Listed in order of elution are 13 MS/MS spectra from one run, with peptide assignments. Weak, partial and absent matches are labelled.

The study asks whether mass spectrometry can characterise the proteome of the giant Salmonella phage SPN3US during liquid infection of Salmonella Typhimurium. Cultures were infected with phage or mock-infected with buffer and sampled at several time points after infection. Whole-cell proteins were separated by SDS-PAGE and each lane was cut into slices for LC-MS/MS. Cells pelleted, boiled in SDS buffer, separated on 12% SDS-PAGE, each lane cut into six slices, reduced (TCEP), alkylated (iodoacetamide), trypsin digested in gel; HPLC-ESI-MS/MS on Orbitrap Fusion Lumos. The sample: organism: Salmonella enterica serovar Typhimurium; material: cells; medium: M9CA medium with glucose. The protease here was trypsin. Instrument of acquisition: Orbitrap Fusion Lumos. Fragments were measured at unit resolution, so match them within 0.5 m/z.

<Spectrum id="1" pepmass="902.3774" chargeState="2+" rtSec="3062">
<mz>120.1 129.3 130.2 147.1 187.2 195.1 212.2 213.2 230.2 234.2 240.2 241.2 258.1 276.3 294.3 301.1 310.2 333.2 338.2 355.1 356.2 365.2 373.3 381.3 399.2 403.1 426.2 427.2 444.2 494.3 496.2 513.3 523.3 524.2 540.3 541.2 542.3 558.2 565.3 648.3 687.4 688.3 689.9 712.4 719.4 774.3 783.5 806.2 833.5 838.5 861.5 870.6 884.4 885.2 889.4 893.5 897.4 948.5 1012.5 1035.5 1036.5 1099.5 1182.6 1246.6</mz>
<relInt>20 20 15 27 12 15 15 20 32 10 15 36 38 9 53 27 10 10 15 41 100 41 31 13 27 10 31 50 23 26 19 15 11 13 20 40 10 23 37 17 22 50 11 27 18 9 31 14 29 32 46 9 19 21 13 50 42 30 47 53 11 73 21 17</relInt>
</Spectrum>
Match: QEDANFSN[+0.9840]NAM[+15.9949]AEAFK
Match probability: 90%
Competing matches: QEDANFSNN[+0.9840]AM[+15.9949]AEAFK, probability 5%
PTMs: deamidation on N8 and oxidation on M11; Theoretical neutral mass: 1802.7417 Da; Precursor mass error: -0.8 ppm; Explained intensity: 65%
Identified fragments under the best match: 120.1 = immonium F, 147.1 = y1, 230.2 = a2, 240.2 = b2-H2O, 241.2 = b2-NH3, 258.1 = b2, 276.3 = y2-H2O, 294.3 = y2, 355.1 = b3-H2O, 356.2 = b3-NH3, 365.2 = y3, 373.3 = b3, 426.2 = b4-H2O, 427.2 = b4-NH3, 444.2 = b4, 494.3 = y4, 540.3 = b5-H2O, 541.2 = b5-NH3 or y10-H2O 2+, 558.2 = b5, 565.3 = y5, 687.4 = b6-H2O, 688.3 = b6-NH3, 712.4 = y6, 774.3 = b7-H2O, 783.5 = y7, 838.5 = y15 2+, 889.4 = b8-H2O, 893.5 = precursor-H2O 2+, 897.4 = y8, 1012.5 = y9, 1099.5 = y10, 1246.6 = y11

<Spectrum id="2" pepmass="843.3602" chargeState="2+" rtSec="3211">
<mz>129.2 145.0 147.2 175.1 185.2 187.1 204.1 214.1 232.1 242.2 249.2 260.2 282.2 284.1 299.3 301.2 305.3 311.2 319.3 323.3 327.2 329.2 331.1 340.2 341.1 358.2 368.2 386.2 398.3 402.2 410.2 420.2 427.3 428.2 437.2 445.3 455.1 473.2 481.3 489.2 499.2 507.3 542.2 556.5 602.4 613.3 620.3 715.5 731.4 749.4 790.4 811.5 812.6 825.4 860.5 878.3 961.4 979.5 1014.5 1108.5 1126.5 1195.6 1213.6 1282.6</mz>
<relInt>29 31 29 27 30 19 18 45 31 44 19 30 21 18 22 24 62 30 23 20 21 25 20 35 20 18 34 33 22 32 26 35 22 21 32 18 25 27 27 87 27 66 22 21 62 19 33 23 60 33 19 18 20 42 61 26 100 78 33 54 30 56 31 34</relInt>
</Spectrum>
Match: GSD[-18.0106]GSSSFTEELSDGTK
Match probability: 25%
Competing matches: GSDGS[-18.0106]SSFTEELSDGTK, probability 25%; GSDGSS[-18.0106]SFTEELSDGTK, probability 15%; GSDGSSS[-18.0106]FTEELSDGTK, probability 10%; none of these, probability 25%
Identified fragments under the best match: 129.2 = y1-H2O, 145.0 = b2, 147.2 = y1, 214.1 = a3, 242.2 = b3, 299.3 = b4, 305.3 = y3, 358.2 = a5, 368.2 = b5-H2O, 386.2 = b5, 420.2 = y4, 455.1 = b6-H2O, 473.2 = b6, 481.3 = y9-H2O 2+, 507.3 = y5, 542.2 = b7-H2O, 620.3 = y6, 749.4 = y7, 790.4 = b9-H2O, 878.3 = y8, 979.5 = y9, 1126.5 = y10, 1213.6 = y11

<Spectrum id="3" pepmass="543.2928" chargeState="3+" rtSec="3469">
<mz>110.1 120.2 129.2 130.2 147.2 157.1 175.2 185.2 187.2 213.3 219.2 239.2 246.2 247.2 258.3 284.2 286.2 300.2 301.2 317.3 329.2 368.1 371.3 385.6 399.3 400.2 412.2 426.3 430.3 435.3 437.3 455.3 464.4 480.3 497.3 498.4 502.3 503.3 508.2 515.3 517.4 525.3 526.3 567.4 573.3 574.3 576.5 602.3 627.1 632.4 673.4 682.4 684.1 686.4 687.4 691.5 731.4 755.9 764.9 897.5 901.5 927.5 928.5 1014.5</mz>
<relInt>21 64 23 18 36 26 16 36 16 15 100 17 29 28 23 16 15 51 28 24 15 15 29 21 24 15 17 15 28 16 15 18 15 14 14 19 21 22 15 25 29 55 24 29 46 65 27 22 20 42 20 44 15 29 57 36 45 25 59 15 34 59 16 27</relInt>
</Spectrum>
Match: VFQ[+0.9840]THSPVVDSIAVK
Match probability: 90%
PTMs: deamidation on Q3; Theoretical neutral mass: 1626.8617 Da; Precursor mass error: -3.2 ppm; Explained intensity: 41%
Identified fragments: 110.1 = immonium H, 120.2 = immonium F, 147.2 = y1, 219.2 = a2, 246.2 = y2, 300.2 = y3-NH3, 317.3 = y3, 430.3 = y4, 464.4 = y9 2+, 517.4 = y5, 576.5 = y11 2+, 627.1 = y12 2+, 632.4 = y6, 691.5 = y13 2+, 731.4 = y7, 764.9 = y14 2+, 897.5 = b8, 927.5 = y9, 928.5 = y9 isotope, 1014.5 = y10

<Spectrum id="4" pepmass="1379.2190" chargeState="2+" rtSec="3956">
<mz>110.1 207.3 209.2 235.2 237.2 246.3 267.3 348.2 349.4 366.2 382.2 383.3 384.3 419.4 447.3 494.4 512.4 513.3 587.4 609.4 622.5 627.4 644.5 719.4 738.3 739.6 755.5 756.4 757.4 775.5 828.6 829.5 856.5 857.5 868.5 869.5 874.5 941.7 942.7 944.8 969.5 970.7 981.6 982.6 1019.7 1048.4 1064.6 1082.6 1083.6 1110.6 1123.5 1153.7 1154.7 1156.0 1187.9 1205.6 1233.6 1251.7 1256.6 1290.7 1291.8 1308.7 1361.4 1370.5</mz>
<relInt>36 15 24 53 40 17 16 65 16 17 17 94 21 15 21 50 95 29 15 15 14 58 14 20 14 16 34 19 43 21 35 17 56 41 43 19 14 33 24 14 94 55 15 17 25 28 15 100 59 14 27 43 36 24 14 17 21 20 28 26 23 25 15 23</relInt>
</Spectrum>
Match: AYIVSQGHLIAHGTPTEILQDEHVK selected as M+1
Match probability: 95%
PTMs: none; Theoretical neutral mass: 2755.4293 Da; Explained intensity: 67%
Identified fragments: 110.1 = immonium H, 207.3 = a2, 235.2 = b2, 246.3 = y2, 348.2 = b3, 366.2 = y3-NH3, 383.3 = y3, 384.3 = y3 isotope, 419.4 = a4, 447.3 = b4, 512.4 = y4, 513.3 = y4 isotope, 609.4 = y5-H2O, 627.4 = y5, 644.5 = b6-H2O, 719.4 = b7, 738.3 = y6-NH3, 755.5 = y6, 756.4 = y6 isotope, 856.5 = b8, 868.5 = y7, 869.5 = y7 isotope, 969.5 = b9, 970.7 = b9 isotope, 981.6 = y8, 1019.7 = y18 2+, 1048.4 = y19 2+, 1064.6 = b10-H2O, 1082.6 = b10, 1083.6 = b10 isotope, 1110.6 = y9, 1153.7 = b11, 1154.7 = b11 isotope, 1205.6 = y22 2+, 1290.7 = b12 or y11-H2O, 1308.7 = y11

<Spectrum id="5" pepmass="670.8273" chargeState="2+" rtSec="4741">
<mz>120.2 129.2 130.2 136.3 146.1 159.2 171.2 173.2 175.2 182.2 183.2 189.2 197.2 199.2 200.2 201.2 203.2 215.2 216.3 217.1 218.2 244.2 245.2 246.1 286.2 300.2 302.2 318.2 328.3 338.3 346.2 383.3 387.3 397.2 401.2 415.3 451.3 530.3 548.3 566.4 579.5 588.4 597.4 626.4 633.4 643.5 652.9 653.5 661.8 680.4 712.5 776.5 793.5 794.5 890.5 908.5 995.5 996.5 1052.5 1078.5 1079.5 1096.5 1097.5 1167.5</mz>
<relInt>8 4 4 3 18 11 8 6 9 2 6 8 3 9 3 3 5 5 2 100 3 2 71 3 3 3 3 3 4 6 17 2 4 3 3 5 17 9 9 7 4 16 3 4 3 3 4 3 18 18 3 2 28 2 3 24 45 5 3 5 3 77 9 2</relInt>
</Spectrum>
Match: [+26.0157]-FATSDLNDLYR
Match probability: 75%
Competing matches: none of these, probability 25%
Identified fragments: 120.2 = immonium F, 136.3 = immonium Y, 146.1 = a1, 175.2 = y1, 217.1 = a2, 245.2 = b2, 318.2 = a3, 328.3 = b3-H2O, 338.3 = y2, 346.2 = b3, 397.2 = y6 2+, 415.3 = b4-H2O, 451.3 = y3, 530.3 = b5-H2O, 548.3 = b5, 566.4 = y4, 633.4 = a6, 661.8 = precursor-H2O 2+, 680.4 = y5, 776.5 = y6-NH3, 793.5 = y6, 794.5 = y6 isotope, 908.5 = y7, 995.5 = y8, 996.5 = y8 isotope, 1078.5 = y9-H2O, 1096.5 = y9, 1097.5 = y9 isotope

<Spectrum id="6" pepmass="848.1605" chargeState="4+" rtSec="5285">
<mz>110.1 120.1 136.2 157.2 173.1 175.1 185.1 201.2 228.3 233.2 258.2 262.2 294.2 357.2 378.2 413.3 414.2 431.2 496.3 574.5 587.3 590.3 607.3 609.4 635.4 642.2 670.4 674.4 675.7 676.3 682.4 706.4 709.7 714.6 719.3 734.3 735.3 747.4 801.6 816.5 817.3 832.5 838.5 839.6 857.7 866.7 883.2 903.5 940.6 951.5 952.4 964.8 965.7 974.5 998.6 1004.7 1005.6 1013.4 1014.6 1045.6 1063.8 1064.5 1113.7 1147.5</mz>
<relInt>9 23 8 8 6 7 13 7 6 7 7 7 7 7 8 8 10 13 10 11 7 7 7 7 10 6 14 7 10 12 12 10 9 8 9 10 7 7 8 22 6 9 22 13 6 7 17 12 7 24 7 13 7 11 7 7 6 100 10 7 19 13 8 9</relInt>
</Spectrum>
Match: FN[+0.9840]DSGIVGC[+57.0215]LTVTPYYNRPTQEGLFQHFK
Match probability: 80%
Competing matches: none of these, probability 20%
Identified fragments: 110.1 = immonium H, 120.1 = immonium F, 136.2 = immonium Y, 294.2 = y2, 378.2 = b3, 413.3 = y3-H2O, 414.2 = y3-NH3, 431.2 = y3, 607.3 = a6, 635.4 = b6, 675.7 = y16 3+, 706.4 = y5, 709.7 = y17 3+, 734.3 = b7, 801.6 = y13 2+, 883.2 = y14 2+, 951.5 = b9, 952.4 = b9 isotope, 964.8 = y15 2+, 1013.4 = y16 2+, 1063.8 = y17 2+, 1064.5 = b10, 1147.5 = b11-H2O

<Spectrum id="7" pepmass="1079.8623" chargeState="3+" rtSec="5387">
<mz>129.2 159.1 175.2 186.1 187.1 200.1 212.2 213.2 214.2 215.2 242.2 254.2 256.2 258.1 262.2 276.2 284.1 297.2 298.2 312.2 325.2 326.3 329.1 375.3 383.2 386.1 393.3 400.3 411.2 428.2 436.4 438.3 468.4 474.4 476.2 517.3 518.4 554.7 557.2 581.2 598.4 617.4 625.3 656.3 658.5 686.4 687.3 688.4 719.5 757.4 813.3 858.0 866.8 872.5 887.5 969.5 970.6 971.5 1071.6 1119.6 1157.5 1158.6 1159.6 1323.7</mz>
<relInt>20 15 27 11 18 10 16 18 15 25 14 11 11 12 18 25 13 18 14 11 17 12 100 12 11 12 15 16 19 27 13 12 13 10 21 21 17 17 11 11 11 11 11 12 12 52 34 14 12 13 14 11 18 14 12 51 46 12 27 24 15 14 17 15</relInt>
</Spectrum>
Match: KMPPSEQAQEEEDSGPLNLSTPWPITLSR
Match probability: 60%
Competing matches: KM[+15.9949]PPSEPAQEEEESGPLNLSTPWPITLSR selected as M+1, probability 25%
Identified fragments under the best match: 159.1 = immonium W, 175.2 = y1, 242.2 = b2-H2O, 262.2 = y2, 329.1 = a3, 375.3 = y3, 476.2 = y4, 686.4 = y6, 813.3 = b15-H2O 2+, 872.5 = y7, 969.5 = y8, 1157.5 = y10, 1158.6 = y10 isotope

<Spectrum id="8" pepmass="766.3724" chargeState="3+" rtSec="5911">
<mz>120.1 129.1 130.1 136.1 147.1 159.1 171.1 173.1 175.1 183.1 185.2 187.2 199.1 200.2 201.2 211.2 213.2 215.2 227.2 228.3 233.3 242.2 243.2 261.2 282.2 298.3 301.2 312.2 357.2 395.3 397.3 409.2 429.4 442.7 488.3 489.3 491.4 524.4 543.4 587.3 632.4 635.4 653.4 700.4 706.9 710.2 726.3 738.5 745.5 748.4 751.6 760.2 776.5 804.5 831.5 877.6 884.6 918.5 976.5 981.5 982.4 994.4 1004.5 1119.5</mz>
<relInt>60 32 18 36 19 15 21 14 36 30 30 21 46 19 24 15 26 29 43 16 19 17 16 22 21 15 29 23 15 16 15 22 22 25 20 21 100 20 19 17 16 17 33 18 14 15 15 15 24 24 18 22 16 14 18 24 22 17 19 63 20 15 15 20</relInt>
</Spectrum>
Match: YGLPEGTLYAIAATESGGDPNAK selected as M+2
Match probability: 35%
Competing matches: YGLPEGTLYAIAATESGGDPN[+0.9840]AK selected as M+1, probability 5%; none of these, probability 60%
Identified fragments under the best match: 129.1 = y1-H2O, 136.1 = immonium Y, 147.1 = y1, 215.2 = y4 2+, 301.2 = y6 2+, 429.4 = y4, 488.3 = y10 2+, 700.4 = b7-H2O, 745.5 = y8, 831.5 = b8, 976.5 = b9-H2O, 981.5 = y20 2+, 994.4 = b9

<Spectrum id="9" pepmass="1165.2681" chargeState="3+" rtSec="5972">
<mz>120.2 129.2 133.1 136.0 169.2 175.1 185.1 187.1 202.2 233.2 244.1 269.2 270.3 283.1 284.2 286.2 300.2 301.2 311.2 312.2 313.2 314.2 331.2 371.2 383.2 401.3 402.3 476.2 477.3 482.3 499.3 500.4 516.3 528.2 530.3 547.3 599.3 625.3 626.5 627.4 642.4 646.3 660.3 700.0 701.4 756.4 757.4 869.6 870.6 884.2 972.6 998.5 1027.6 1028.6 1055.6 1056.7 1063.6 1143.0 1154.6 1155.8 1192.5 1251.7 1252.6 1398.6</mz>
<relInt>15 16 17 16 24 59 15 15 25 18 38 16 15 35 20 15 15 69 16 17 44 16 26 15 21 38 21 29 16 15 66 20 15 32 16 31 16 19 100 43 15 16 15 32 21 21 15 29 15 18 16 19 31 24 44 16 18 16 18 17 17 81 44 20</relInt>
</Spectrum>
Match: DQSYFLYTLGHEQIAQSLFPVGELEKPQVR selected as M+1
Match probability: 90%
PTMs: none; Theoretical neutral mass: 3491.7725 Da; Explained intensity: 52%
Identified fragments: 120.2 = immonium F, 136.0 = immonium Y, 175.1 = y1, 244.1 = b2, 313.2 = b3-H2O, 331.2 = b3, 402.3 = y3, 476.2 = b4-H2O, 482.3 = y4-NH3, 499.3 = y4, 500.4 = y4 isotope, 528.2 = y9 2+, 626.5 = y11 2+, 627.4 = y5, 700.0 = y12 2+, 756.4 = y6, 869.6 = y7, 870.6 = y7 isotope, 884.2 = b15 2+, 998.5 = y8, 1055.6 = y9, 1056.7 = y9 isotope, 1154.6 = y10, 1251.7 = y11, 1252.6 = y11 isotope

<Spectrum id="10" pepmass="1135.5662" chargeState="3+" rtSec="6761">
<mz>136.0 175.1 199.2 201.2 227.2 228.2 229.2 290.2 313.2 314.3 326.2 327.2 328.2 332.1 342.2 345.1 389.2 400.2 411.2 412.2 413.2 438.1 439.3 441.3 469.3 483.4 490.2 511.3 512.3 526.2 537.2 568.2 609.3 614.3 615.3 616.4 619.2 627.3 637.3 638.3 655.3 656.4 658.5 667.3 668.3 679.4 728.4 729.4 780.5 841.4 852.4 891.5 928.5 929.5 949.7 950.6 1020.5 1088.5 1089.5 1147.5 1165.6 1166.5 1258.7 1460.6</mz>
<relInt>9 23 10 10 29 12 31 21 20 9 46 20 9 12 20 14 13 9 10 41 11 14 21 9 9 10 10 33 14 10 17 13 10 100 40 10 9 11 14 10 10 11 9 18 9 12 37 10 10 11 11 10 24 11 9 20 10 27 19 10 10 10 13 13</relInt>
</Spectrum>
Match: GTSVYFPSQVVPMLPEVLSN[+0.9840]GLC[+57.0215]SLNPQVDR
Match probability: 85%
Competing matches: none of these, probability 15%
PTMs: deamidation on N20 and carbamidomethylation on C23; Theoretical neutral mass: 3403.6792 Da; Precursor mass error: -0.7 ppm; Explained intensity: 42%
Identified fragments: 136.0 = immonium Y, 175.1 = y1, 290.2 = y2, 345.1 = b4, 389.2 = y3, 490.2 = b5-H2O, 614.3 = y5, 615.3 = y5 isotope, 627.3 = a6, 637.3 = b6-H2O, 655.3 = b6, 728.4 = y6, 729.4 = y6 isotope, 841.4 = y7, 928.5 = y8, 929.5 = y8 isotope, 1088.5 = y9, 1089.5 = y9 isotope, 1147.5 = b11-H2O, 1165.6 = b11, 1258.7 = y11, 1460.6 = y13

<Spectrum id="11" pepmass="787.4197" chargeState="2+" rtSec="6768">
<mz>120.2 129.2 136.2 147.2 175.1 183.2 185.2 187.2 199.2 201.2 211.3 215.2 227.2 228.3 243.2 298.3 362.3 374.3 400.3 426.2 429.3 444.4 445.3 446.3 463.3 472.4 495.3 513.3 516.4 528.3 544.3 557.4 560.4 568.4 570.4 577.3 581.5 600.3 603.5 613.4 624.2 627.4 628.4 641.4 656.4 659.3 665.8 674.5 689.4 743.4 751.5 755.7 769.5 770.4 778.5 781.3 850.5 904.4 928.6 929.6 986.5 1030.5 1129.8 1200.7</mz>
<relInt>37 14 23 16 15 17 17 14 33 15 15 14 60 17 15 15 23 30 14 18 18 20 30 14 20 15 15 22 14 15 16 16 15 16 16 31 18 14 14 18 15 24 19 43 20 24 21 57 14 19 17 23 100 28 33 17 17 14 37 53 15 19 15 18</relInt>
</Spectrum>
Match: VDTGAEKRAAEALNK selected as M+1
Match probability: 99%
PTMs: none; Theoretical neutral mass: 1571.8267 Da; Explained intensity: 20%
Identified fragments: 129.2 = y1-H2O, 147.2 = y1, 187.2 = a2, 215.2 = b2, 243.2 = y2-H2O, 298.3 = b3-H2O, 374.3 = y3, 426.2 = b5-H2O, 444.4 = b5, 445.3 = y4, 557.4 = y5-NH3, 627.4 = y6-H2O, 928.6 = b9, 1129.8 = y10, 1200.7 = y11

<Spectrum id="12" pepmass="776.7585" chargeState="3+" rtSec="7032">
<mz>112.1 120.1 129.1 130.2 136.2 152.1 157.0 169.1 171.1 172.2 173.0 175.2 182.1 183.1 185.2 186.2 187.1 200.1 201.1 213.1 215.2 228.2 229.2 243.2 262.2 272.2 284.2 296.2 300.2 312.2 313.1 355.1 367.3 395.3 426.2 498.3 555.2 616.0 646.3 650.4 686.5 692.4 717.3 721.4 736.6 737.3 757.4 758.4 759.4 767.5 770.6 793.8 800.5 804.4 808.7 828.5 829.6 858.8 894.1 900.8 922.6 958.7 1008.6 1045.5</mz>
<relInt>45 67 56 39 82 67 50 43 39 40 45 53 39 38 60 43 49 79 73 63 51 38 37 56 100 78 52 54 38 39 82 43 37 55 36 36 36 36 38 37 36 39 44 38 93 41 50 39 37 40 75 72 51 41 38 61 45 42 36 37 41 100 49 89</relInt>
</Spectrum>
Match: no confident match

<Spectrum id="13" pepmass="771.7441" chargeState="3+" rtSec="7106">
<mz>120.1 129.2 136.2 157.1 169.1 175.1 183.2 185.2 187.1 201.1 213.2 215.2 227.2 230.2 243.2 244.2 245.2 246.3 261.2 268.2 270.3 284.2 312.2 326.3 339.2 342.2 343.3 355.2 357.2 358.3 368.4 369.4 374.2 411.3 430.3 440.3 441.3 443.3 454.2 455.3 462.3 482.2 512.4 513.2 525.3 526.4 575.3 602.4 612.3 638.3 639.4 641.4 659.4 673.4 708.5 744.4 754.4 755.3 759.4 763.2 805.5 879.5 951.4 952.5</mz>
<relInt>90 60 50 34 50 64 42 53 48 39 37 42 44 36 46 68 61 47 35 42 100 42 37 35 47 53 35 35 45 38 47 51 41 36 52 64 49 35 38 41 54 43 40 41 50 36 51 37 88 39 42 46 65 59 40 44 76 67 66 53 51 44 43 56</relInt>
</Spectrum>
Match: QDIPLAPVAVDELFTQLSEAR selected as M+1
Match probability: 75%
Competing matches: none of these, probability 25%
Identified fragments: 120.1 = immonium F, 175.1 = y1, 244.2 = b2, 357.2 = b3, 454.2 = b4, 462.3 = y4, 575.3 = y5, 638.3 = b6, 805.5 = b15 2+, 951.4 = y8